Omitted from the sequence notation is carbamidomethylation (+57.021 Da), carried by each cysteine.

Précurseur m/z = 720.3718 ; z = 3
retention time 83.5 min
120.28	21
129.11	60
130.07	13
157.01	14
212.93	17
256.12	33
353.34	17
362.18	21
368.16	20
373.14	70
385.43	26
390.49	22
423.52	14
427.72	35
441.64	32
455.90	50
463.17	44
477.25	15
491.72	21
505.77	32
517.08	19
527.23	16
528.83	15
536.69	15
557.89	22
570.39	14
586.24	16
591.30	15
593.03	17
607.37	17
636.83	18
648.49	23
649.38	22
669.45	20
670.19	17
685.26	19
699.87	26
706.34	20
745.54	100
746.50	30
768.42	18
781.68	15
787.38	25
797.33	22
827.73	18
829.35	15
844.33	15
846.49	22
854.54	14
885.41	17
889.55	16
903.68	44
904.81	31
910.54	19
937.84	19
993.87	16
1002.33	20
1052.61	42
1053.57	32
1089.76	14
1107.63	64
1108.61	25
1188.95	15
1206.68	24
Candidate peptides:
* (+43.01)-LKDVSHMVVGFGTPGEAMLK 80%
* another sequence or form 20%
Peak identities:
591.30 → y(5)
648.49 → y(6)
745.54 → y(7)
846.49 → y(8)
903.68 → y(9)
1107.63 → y(11)
1206.68 → y(12)
787.38 → y(15)++
1002.33 → y(19)++
586.24 → b(5)
362.18 → b(6)++
854.54 → b(7)
427.72 → b(7)++
477.25 → b(8)++
1052.61 → b(9)
129.11 → a(1) or y(1)-H2O
120.28 → imm F
746.50 → y(7) 13C
904.81 → y(9) 13C
1053.57 → b(9) 13C
1108.61 → y(11) 13C

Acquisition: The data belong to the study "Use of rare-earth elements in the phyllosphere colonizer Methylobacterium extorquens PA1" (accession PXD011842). Organism: Methylorubrum extorquens PA1. Experimental condition: strain: PA1; material: bacterial cells. The enzyme used for digestion was trypsin. For these measurements the instrument was Orbitrap Fusion and fragmentation was done by HCD. Expect fragment mass errors of up to 0.5 m/z.